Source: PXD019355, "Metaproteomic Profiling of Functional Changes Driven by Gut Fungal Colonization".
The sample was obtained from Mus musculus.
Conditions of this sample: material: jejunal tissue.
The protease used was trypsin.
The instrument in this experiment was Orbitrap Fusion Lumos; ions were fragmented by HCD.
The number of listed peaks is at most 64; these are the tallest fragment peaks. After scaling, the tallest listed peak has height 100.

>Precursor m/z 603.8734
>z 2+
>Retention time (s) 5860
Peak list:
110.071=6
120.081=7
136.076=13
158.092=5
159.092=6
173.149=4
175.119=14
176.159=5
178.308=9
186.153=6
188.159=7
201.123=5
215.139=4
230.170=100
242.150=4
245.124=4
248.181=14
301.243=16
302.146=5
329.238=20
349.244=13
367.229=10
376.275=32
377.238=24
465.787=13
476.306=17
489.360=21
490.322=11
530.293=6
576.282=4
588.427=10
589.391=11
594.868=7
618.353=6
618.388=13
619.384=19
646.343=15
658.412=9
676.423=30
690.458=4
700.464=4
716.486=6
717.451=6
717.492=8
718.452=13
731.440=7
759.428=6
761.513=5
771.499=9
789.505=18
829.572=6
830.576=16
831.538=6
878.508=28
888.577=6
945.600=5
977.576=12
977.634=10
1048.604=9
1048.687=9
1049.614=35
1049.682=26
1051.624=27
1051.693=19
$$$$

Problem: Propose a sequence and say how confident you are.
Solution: (+229.16)-VFISLVGSR, probability 0.99

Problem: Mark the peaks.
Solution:
120.08	imm(F)
158.09	y1-17
175.12	y1
230.17	cleaved tag
245.12	y2-17
301.24	a1
302.15	y3-17
329.24	b1
476.31	b2
589.39	b3
594.87	prec-18(2+)
618.35	y6
658.41	b4-18
676.42	b4
731.44	y7
761.51	a5
771.50	b5-18
789.51	b5
878.51	y8
888.58	b6
945.60	b7